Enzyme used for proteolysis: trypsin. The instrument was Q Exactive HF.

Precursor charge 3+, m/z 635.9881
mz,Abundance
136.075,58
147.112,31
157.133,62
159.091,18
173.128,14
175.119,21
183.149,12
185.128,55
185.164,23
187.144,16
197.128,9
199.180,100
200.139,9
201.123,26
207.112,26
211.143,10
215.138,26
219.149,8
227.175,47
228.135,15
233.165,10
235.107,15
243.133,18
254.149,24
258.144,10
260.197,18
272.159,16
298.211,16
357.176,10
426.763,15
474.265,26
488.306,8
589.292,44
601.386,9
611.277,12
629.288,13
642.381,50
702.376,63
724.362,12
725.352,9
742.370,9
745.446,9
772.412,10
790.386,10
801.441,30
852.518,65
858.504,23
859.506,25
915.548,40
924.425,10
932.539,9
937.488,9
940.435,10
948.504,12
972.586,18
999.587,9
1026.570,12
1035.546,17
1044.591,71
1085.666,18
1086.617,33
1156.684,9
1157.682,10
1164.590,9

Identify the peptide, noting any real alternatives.
1) ESALNNLESFVIDAQQK 0.99

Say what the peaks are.
ion	m/z
y6	702.38
y5	589.29
y1	147.11
y7	801.44
y4	474.27
internal SAL-H2O	254.15
y9	1035.55
internal SAL	272.16
b6	629.29
y8	948.50
b7-H2O	724.36
b6-H2O	611.28
b9-H2O	940.44
y2-NH3	258.14
internal NLE	357.18
y10	1164.59
b7	742.37
Probable co-eluting peptide: LLEGGSLLDIIK (2+, m/z 635.89): b2 227.18, y2 260.20, y4 488.31, y5 601.39, y9 915.55, y10 1044.59